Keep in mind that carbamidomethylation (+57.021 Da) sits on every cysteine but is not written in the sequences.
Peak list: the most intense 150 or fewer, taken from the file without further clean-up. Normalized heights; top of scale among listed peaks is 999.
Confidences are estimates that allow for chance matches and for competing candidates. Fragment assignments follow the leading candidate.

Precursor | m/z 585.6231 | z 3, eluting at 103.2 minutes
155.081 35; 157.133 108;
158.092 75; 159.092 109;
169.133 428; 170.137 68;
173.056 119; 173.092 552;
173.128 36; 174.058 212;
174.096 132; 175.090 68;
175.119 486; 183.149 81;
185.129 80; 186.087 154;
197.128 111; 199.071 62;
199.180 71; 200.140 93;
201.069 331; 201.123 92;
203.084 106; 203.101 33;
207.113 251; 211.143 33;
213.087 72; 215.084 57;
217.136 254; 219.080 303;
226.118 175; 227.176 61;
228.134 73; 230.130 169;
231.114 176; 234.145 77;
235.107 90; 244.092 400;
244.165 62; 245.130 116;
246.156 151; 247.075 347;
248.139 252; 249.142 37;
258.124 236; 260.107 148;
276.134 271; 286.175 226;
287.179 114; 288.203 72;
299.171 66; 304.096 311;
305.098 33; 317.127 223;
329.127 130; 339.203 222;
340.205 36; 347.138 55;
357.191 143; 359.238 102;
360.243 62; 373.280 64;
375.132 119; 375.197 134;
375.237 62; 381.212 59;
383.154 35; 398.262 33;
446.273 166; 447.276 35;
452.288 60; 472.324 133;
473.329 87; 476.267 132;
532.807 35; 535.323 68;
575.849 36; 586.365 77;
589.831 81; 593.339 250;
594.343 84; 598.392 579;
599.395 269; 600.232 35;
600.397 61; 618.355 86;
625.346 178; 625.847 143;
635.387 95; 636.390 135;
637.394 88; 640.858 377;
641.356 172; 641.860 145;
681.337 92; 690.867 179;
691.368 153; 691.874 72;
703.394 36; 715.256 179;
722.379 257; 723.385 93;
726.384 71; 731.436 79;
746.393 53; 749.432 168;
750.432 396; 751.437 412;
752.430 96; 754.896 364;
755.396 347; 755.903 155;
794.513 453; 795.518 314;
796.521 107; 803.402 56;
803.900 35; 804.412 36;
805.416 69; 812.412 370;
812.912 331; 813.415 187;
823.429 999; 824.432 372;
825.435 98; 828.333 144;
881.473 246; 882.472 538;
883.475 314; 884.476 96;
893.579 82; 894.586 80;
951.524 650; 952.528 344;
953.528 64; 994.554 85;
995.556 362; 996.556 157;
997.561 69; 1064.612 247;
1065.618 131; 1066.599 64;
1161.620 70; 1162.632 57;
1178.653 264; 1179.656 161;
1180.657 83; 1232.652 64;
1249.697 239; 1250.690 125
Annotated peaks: 175.119 = y_1, 288.203 = y_2, 375.237 = y_3, 446.273 = y_4, 593.339 = y_5, 722.379 = y_6, 823.429 = y_7, 951.524 = y_8, 476.267 = y_8 2+, 1064.612 = y_9, 532.807 = y_9 2+, 1178.653 = y_10, 589.831 = y_10 2+, 1249.697 = y_11, 625.346 = y_11 2+, 690.867 = y_12 2+, 726.384 = y_13 2+, 754.896 = y_14 2+, 812.412 = y_15 2+, 247.075 = b_2, 304.096 = b_3, 375.132 = b_4, 158.092 = y_1-NH3, 805.416 = y_7-H2O, 1161.620 = y_10-NH3, 1232.652 = y_11-NH3, 746.393 = y_14-NH3 2+, 803.402 = y_15-H2O 2+, 219.080 = a_2, 347.138 = a_4, 244.092 = internal DGA, 260.107 = internal GAM, 299.171 = internal ANL, 317.127 = internal MAN, 305.098 = b_3 isotope, 447.276 = y_4 isotope, 594.343 = y_5 isotope, 625.847 = y_11 2+ isotope, 691.368 = y_12 2+ isotope, 691.874 = y_12 2+ 2nd isotope, 723.385 = y_6 isotope, 755.396 = y_14 2+ isotope, 755.903 = y_14 2+ 2nd isotope, 803.900 = y_15-H2O 2+ isotope, 812.912 = y_15 2+ isotope, 813.415 = y_15 2+ 2nd isotope, 824.432 = y_7 isotope, 825.435 = y_7 2nd isotope, 952.528 = y_8 isotope, 953.528 = y_8 2nd isotope, 1065.618 = y_9 isotope, 1162.632 = y_10-NH3 isotope, 1179.656 = y_10 isotope, 1180.657 = y_10 2nd isotope, 1250.690 = y_11 isotope
Putative peptide: MDGAMANLKTEFASLR (confident)
Modified residues: none
Intensity explained: 43%
Bond coverage: 15 of 15
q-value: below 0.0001
Protein: Ribosome-recycling factor (frr, Q5LSV2)
Species: Ruegeria pomeroyi
Precursor neutral mass: 1753.847 Da
Order not shown by the fragments: none
Apparently also in the isolation window: QFVPVPQLLK [z=2] - 276.134 = b_2, 373.280 = y_3, 598.392 = y_5, 794.513 = y_7, 893.579 = y_8

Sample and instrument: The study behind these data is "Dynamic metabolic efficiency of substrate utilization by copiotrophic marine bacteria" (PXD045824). Species in the dataset: Alteromonas macleodii and Ruegeria pomeroyi DSS-3. Recorded for this sample: strain: DSS-3; material: cells; medium: acetate. The digestion used trypsin. Measurements were performed with Orbitrap Fusion as the instrument.